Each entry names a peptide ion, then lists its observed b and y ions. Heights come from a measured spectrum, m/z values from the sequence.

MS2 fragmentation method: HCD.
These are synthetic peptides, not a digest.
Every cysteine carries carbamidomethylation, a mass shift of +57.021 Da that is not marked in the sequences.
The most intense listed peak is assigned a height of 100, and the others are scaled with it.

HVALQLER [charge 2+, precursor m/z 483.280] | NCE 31
175.119: 9 = y1
237.135: 36 = b2
275.161: 1 = b5++
304.162: 1 = y2
308.172: 3 = b3
417.246: 2 = y3
421.256: 2 = b4
545.304: 5 = y4
549.314: 2 = b5
658.388: 10 = y5
662.398: 1 = b6
729.425: 100 = y6
791.441: 1 = b7
828.494: 36 = y7

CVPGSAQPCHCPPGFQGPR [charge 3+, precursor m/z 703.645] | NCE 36
175.119: 6 = y1
260.106: 15 = b2
329.193: 6 = y3
428.227: 7 = y8++
705.314: 16 = y12++
758.394: 25 = y7
855.447: 100 = y8
876.888: 6 = y16++
925.415: 24 = y17++
1015.478: 25 = y9
1152.537: 8 = y10
1312.567: 4 = y11
1409.620: 43 = y12

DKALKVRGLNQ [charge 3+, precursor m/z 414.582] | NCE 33
147.076: 79 = y1
244.129: 44 = b2
261.119: 9 = y2
315.166: 42 = b3
328.211: 6 = b6++
406.261: 7 = b7++
407.748: 9 = y7++
428.250: 25 = b4
434.772: 8 = b8++
464.290: 4 = y8++
491.314: 77 = b9++
548.335: 100 = b10++
556.345: 5 = b5
587.326: 6 = y5
655.414: 1 = b6
814.489: 5 = y7
981.620: 3 = b9